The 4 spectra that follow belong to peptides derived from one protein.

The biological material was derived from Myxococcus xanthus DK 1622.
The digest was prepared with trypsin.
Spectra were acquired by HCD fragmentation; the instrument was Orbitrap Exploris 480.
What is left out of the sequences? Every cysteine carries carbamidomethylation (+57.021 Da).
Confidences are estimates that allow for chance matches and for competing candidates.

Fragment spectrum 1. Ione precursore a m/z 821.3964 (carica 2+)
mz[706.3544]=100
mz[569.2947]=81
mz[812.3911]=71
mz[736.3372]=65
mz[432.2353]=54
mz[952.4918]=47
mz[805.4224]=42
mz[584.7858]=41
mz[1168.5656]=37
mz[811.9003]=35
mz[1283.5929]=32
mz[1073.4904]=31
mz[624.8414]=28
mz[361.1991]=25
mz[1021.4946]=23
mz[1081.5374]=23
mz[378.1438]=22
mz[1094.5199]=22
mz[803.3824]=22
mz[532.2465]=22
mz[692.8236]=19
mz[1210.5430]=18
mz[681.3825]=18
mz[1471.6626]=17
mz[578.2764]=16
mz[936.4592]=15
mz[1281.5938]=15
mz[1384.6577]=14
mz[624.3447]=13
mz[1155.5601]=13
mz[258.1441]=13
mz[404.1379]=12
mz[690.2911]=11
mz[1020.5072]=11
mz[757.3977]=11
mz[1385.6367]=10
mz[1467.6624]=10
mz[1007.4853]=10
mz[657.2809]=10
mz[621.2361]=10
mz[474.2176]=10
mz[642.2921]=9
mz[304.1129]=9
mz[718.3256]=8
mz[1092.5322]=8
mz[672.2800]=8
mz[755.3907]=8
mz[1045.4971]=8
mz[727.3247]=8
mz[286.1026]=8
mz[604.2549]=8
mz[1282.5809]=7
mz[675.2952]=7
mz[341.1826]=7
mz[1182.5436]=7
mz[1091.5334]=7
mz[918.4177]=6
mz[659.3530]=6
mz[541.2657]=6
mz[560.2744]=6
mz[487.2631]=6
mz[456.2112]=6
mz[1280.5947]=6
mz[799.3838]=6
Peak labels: 361.20 is y2, 432.24 is y3, 569.29 is y4, 706.35 is y5, 805.42 is y6, 952.49 is y7, 1081.54 is y8, 541.27 is y8^2, 1168.57 is y9, 584.79 is y9^2, 1283.59 is y10, 642.29 is y10^2, 1384.66 is y11, 692.82 is y11^2, 1471.66 is y12, 736.34 is y12^2, 258.14 is b3, 474.22 is b5, 690.29 is b7, 1073.49 is b10, 1210.54 is b11, 1281.59 is b12, 1467.66 is b13, 727.32 is y12-H2O^2, 341.18 is b4-H2O, 456.21 is b5-H2O, 672.28 is b7-H2O, 918.42 is b9-H2O, 1045.50 is a10, 812.39 is p-H2O^2, 286.10 is internal STD-H2O, 304.11 is internal STD
Ranking:
1. GLSTDSEFVHHAWR (90%)

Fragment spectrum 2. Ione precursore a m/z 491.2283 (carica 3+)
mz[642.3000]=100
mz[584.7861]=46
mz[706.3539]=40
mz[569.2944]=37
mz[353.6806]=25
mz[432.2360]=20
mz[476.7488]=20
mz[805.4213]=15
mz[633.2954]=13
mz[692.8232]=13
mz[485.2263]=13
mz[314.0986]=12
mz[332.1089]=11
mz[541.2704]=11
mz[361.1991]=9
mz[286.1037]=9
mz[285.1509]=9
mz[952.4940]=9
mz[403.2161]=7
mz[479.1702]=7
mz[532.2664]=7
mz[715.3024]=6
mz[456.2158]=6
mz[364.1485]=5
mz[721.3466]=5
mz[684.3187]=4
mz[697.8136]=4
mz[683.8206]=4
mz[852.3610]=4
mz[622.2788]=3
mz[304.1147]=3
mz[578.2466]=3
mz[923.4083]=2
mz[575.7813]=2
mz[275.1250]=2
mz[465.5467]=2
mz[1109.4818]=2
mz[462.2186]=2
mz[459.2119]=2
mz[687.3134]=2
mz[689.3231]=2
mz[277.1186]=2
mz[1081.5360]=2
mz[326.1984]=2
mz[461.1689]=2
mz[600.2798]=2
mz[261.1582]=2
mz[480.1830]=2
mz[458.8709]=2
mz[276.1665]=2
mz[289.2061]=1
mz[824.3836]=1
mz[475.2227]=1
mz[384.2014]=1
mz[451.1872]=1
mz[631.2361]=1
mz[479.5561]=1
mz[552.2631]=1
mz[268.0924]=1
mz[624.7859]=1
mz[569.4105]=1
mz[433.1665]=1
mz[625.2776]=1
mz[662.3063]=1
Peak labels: 361.20 is y2, 432.24 is y3, 569.29 is y4, 285.15 is y4^2, 706.35 is y5, 353.68 is y5^2, 805.42 is y6, 403.22 is y6^2, 952.49 is y7, 476.75 is y7^2, 1081.54 is y8, 541.27 is y8^2, 584.79 is y9^2, 642.30 is y10^2, 692.82 is y11^2, 462.22 is y11^3, 304.11 is b3, 552.26 is y4-NH3, 689.32 is y5-NH3, 532.27 is y8-H2O^2, 575.78 is y9-H2O^2, 633.30 is y10-H2O^2, 683.82 is y11-H2O^2, 286.10 is b3-H2O, 485.23 is p-H2O^3, 275.13 is internal HH, 277.12 is internal EF, 314.10 is internal DSE-H2O, 332.11 is internal DSE, 364.15 is internal SEF, 384.20 is internal FVH, 684.32 is y11-H2O^2 13C
Ranking:
1. STDSEFVHHAWR (99%)

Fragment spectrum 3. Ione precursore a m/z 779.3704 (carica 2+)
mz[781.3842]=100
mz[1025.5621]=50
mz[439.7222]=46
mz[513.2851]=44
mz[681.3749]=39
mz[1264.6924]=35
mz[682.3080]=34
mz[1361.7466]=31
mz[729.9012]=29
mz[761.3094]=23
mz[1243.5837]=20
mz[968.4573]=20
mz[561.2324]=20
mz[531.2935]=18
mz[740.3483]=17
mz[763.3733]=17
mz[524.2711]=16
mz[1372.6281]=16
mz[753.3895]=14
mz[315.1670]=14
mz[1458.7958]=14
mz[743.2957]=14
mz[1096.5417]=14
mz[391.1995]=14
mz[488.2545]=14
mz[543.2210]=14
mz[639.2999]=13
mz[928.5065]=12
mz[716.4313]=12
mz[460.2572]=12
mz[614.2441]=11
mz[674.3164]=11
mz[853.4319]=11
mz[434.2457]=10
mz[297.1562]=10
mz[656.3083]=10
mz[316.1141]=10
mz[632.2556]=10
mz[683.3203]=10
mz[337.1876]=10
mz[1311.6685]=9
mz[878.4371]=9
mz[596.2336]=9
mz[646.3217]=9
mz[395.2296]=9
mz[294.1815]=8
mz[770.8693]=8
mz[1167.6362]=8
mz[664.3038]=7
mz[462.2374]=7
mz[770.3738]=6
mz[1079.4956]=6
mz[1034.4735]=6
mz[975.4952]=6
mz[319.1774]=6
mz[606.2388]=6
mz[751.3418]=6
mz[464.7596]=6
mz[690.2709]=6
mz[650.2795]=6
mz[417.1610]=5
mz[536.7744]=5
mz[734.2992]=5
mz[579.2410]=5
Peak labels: 294.18 is y2, 395.23 is y3, 524.27 is y4, 639.30 is y5, 740.35 is y6, 853.43 is y7, 968.46 is y8, 1243.58 is y10, 1372.63 is y11, 315.17 is b3, 462.24 is b4, 1034.47 is b9, 1079.50 is y9-NH3, 297.16 is b3-H2O, 770.37 is p-H2O^2, 770.87 is p-NH3^2
Ranking:
1. GKEFQDITN[Deamidated]ETFK (90%)

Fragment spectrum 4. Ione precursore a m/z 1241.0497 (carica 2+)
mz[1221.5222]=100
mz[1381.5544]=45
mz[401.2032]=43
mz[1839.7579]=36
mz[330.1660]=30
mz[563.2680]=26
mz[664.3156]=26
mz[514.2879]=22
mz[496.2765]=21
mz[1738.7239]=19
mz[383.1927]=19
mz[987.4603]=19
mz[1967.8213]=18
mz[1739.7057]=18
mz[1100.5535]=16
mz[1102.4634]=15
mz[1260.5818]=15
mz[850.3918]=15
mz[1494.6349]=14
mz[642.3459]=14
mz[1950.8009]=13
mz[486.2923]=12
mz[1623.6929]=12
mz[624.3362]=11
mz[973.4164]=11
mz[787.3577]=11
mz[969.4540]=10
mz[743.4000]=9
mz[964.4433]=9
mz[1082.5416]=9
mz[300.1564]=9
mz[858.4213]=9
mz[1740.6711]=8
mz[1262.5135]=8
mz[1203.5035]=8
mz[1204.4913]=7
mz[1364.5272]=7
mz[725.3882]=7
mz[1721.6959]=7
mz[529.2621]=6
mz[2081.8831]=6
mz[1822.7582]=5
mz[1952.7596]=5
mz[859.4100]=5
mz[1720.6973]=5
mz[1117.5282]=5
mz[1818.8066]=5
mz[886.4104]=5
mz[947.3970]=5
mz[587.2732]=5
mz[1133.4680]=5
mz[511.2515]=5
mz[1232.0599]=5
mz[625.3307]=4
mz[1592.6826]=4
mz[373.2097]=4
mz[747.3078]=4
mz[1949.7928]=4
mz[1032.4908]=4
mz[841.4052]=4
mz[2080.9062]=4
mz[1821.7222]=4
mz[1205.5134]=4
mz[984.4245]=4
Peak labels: 563.27 is y5, 664.32 is y6, 850.39 is y7, 964.44 is y8, 1221.52 is y10, 1381.55 is y11, 1494.63 is y12, 1623.69 is y13, 1738.72 is y14, 1839.76 is y15, 1967.82 is y16, 984.42 is y16^2, 2080.91 is y17, 330.17 is b3, 401.20 is b4, 514.29 is b5, 642.35 is b6, 743.40 is b7, 858.42 is b8, 987.46 is b9, 1100.55 is b10, 1260.58 is b11, 1203.50 is y10-H2O, 1204.49 is y10-NH3, 1364.53 is y11-NH3, 1720.70 is y14-H2O, 1721.70 is y14-NH3, 1821.72 is y15-H2O, 1949.79 is y16-H2O, 1950.80 is y16-NH3, 383.19 is b4-H2O, 496.28 is b5-H2O, 624.34 is b6-H2O, 725.39 is b7-H2O, 841.41 is b8-NH3, 969.45 is b9-H2O, 1082.54 is b10-H2O, 373.21 is a4, 486.29 is a5, 1232.06 is p-H2O^2, 300.16 is internal LDA, 787.36 is internal PCNWTK
Ranking:
1. TLDALQTDELCPCNWTKGEET (99%)

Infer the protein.
Alkyl hydroperoxide reductase C (ahpC, Q1DC07).

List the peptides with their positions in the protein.
GKEFQDITNETFK (22-34), GLSTDSEFVHHAWR (74-87), STDSEFVHHAWR (76-87), TLDALQTDELCPCNWTKGEET (155-175).

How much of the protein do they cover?
Of the 184 residues in the protein, the peptides cover 48, or 26%.